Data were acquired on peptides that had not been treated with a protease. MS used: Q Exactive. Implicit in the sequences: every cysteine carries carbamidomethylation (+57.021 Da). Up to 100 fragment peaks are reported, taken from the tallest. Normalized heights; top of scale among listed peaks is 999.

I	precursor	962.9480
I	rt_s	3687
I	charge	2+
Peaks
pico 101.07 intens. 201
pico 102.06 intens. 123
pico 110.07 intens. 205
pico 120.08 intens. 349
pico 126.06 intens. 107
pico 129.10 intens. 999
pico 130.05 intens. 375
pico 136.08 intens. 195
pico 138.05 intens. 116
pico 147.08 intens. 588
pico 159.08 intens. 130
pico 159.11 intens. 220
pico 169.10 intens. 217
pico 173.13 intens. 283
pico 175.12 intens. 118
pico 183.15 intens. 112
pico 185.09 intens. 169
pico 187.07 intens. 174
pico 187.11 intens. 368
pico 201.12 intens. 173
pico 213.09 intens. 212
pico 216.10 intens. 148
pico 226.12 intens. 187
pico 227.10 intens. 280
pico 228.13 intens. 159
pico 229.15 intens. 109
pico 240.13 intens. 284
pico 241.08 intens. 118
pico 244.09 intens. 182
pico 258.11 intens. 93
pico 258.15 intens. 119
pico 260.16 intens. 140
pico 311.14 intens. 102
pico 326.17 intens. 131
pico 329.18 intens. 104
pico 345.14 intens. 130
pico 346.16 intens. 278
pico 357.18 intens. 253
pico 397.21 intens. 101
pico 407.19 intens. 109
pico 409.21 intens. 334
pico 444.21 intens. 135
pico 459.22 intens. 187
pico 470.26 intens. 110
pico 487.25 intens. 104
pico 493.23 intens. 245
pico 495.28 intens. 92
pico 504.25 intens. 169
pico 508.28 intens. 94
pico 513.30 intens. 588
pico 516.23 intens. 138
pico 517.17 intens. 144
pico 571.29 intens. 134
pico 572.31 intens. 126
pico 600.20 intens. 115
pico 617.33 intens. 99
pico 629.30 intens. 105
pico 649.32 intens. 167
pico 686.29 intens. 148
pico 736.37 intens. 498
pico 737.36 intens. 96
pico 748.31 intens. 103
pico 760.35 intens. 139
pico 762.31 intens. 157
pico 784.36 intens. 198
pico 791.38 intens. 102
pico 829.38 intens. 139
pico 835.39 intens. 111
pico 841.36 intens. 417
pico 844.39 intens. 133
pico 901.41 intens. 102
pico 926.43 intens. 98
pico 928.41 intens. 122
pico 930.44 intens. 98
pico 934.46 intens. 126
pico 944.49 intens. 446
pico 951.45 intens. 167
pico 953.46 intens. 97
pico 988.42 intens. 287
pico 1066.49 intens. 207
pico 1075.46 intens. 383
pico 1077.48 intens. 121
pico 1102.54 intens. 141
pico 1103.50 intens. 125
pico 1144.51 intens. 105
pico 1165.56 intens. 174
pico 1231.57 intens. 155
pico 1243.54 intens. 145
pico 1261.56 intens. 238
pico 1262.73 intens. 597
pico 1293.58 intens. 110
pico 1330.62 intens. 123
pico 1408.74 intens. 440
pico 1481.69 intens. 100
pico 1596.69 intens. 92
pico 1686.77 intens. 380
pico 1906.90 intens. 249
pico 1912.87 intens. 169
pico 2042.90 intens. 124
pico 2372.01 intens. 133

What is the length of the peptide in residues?
Residue count: 19.

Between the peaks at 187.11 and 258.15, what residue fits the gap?
The step is 71.04; alanine (A) has residue mass 71.04 and matches it.

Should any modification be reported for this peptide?
No, none.

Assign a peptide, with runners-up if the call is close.
VSAADSTQVDGGTPMVKDF [confident, 99%]

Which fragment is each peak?
Imm-Q 101.07, Imm-F 120.08, a2 159.11, b2-H2O 169.10, b2 187.11, b3-H2O 240.13, b3 258.15, b4 329.18, y3 409.21, b5 444.21, y4 508.28, y6 736.37, b8 760.35, y9 951.45, y10 1066.49, y11 1165.56, y14 1481.69

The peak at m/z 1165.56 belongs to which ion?
Assignment for m/z 1165.56: y11, i.e. the last 11 residues (VDGGTPMVKDF), charge 1+.

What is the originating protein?
Band 4.1-like protein 1 (Epb41l1, Q9Z2H5), residues 720 to 738.

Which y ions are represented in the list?
y3, y4, y6, y9, y10, y11 and y14.

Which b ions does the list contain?
b2, b3, b4, b5 and b8.